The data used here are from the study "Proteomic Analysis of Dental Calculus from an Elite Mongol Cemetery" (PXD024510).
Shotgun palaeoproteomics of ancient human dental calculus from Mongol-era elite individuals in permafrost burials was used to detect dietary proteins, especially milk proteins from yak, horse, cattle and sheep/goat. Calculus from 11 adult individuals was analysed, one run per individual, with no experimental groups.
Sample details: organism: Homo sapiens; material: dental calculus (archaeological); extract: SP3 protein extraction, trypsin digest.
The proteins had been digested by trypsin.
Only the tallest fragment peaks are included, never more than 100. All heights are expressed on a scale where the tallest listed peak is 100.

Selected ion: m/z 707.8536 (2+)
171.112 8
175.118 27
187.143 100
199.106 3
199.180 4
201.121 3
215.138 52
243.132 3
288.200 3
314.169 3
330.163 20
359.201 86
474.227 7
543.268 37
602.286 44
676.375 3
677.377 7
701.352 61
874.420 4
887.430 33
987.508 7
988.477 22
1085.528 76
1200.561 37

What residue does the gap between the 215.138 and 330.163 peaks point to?
The spacing of 115.025 matches aspartate (D), whose residue mass is 115.027.

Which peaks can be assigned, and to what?
187.143: a2
359.201: y3
1085.528: y9
701.352: y6
215.138: b2
602.286: y5
543.268: y9 2+
1200.561: y10
887.430: y7
175.118: y1
988.477: y8
330.163: b3
171.112: PT-CO internal
474.227: y4
199.106: PT internal

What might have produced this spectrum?
#1 TLDPTWVQDPSR: 99%

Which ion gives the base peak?
The ion at m/z 187.143 is a2, corresponding to the first 2 residues (TL), charge 1+, minus CO.

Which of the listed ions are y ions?
y1, y3, y4, y5, y6, y7, y8, y9 and y10.